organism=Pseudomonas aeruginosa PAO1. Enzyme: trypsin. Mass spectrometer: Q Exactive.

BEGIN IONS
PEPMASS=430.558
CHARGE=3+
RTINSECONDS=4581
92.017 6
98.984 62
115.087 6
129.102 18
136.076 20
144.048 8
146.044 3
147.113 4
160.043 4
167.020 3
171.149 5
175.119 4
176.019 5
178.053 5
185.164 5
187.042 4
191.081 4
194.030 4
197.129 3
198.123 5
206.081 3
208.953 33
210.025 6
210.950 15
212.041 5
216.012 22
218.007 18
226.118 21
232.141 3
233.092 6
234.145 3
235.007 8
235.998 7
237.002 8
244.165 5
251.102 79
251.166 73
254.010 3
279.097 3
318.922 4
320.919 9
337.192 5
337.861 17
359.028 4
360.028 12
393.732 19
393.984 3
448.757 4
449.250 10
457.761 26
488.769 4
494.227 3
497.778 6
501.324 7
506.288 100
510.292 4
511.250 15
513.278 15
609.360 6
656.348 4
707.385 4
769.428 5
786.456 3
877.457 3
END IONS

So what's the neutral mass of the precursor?
1288.652 Da, which is the difference m/z − 1.00728 multiplied by 3.

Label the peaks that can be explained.
imm Y at 136.076 | y1 at 175.119 | internal PQ-CO at 198.123 | internal PQ at 226.118 | y2 at 232.141 | a2 at 251.102 | y4++ at 251.166 | b2 at 279.097 | y6++ at 337.192 | y9+++ at 337.861 | y7++ at 393.732 | y8-H2O++ at 448.757 | y8-NH3++ at 449.250 | y8++ at 457.761 | y9-NH3++ at 497.778 | y4 at 501.324 | y9++ at 506.288 | internal PQLGD at 511.250 | y6-NH3 at 656.348 | y7-NH3 at 769.428 | y7 at 786.456

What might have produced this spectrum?
#1 DYPQLGDIRGR: almost certain